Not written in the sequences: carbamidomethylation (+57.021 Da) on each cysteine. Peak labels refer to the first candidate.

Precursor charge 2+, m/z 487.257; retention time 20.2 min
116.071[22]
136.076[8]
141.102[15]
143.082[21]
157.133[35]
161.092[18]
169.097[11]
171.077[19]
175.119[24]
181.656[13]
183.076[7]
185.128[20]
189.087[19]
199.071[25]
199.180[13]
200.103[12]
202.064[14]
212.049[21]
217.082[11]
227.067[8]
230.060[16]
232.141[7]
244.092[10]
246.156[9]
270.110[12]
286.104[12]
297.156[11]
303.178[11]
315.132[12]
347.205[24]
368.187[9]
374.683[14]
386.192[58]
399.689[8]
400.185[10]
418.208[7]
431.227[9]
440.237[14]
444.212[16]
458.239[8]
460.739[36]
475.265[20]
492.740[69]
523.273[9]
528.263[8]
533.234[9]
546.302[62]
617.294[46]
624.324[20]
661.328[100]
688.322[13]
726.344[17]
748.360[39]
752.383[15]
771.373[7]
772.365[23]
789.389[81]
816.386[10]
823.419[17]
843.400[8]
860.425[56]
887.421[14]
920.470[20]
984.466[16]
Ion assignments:
- y1, 175.119
- y2, 246.156
- y3, 347.205
- y4, 475.265
- y5, 546.302
- y6, 661.328
- y7, 789.389
- y8, 860.425
- b2, 185.128
- y4-NH3, 458.239
- y7-H2O, 771.373
- y7-NH3, 772.365
- y7-H2O++, 386.192
- y8-NH3, 843.400
- a2, 157.133
- internal AQ, 200.103
- internal QD, 244.092
- internal AQD, 315.132
Candidate: LAQDAQTAR [0.99]
Bond coverage: 8 of 8
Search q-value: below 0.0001
Residues whose order the peaks leave open: none
Probable second peptide in the scan: STDTAPAQTM(+15.99)HAGR/3 at m/z 487.23, with b2 189.087, y2 232.141, y3 303.178, y4 440.237, y6 688.322, y7 816.386, y8 887.421, y9 984.466

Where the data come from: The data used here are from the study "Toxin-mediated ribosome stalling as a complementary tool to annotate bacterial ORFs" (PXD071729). The sample under study is from Mycobacterium tuberculosis H37Rv. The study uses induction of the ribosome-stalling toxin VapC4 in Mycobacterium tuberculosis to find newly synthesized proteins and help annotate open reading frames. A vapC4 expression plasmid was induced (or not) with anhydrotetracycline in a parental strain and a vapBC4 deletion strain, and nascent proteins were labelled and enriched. Proteins were digested with trypsin. Instrument | Orbitrap Eclipse.